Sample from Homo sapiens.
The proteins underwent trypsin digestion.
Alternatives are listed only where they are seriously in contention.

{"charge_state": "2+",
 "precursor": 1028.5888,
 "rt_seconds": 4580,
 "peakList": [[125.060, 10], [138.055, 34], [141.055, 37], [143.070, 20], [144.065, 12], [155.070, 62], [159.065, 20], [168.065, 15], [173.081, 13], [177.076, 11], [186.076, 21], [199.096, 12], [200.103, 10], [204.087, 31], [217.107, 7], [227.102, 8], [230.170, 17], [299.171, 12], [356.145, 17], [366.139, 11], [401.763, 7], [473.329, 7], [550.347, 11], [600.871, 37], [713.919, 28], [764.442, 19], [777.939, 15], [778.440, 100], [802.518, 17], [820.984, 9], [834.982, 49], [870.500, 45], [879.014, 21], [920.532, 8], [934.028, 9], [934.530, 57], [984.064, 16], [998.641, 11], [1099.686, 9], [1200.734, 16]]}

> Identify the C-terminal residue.
Alanine [A].

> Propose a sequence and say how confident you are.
{"(+229.16)-QSK(+229.16)PVTTPEEIAQVA": "99%"}

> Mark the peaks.
200.10: internal AQ | 227.10: internal PE | 230.17: whole tag | 299.17: y3-H2O+ | 356.15: internal PEE | 600.87: b7++ | 713.92: b9++ | 778.44: b10++ | 802.52: b3+ | 834.98: b11++ | 870.50: b12++ | 934.53: b13++ | 984.06: b14++ | 998.64: b5+ | 1099.69: b6+ | 1200.73: b7+

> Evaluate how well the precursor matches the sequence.
By calculation the m/z is 1028.5882, which means an error of +0.6 ppm.

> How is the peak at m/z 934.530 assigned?
Ion b13++ is the peak at m/z 934.530: the first 13 residues (QSKPVTTPEEIAQ), charge 2+.